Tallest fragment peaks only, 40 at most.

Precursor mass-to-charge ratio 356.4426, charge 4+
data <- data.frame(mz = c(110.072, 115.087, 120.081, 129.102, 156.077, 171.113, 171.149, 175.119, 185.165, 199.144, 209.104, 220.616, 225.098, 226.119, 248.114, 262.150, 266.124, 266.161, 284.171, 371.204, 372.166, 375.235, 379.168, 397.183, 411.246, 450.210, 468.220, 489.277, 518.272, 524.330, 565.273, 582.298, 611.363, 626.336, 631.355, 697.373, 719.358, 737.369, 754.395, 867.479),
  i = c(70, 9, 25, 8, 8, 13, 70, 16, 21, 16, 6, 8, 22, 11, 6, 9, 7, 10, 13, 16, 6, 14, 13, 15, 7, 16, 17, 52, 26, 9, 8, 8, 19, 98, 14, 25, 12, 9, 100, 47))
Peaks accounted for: 110.072 immonium H; 120.081 immonium F; 129.102 y1-H2O; 266.161 y2-H2O; 284.171 y2; 371.204 y3; 372.166 internal-FSH; 379.168 b4-H2O; 397.183 b4; 450.210 b5-H2O; 468.220 b5; 518.272 y4; 565.273 b6; 631.355 y5
Candidate: ASHTAPQVLFSHK
Confidence in the match: very strong, 99%
Next best: none
Mods: none
Molecular formula: C64H99N19O18
Theoretical neutral mass: 1421.7415 Da
Mass error: -0.2 ppm
Intensity explained: 29%
Backbone bonds with an ion: 7 of 12
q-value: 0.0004

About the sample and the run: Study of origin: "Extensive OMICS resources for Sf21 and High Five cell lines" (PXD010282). Species listed for the study: Spodoptera frugiperda and Trichoplusia ni. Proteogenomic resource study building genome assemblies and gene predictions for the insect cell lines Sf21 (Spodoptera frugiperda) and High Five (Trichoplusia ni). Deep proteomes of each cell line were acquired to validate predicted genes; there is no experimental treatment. Experimental condition: strain: Sf21; material: cells; extract: tryptic peptides, high pH reversed-phase prefractionated; method: MaxQuant Andromeda peak list, HCD FTMS. enzyme=trypsin. Peaks come from MaxQuant's processed lists, in which most multiply charged fragments are given as 1+.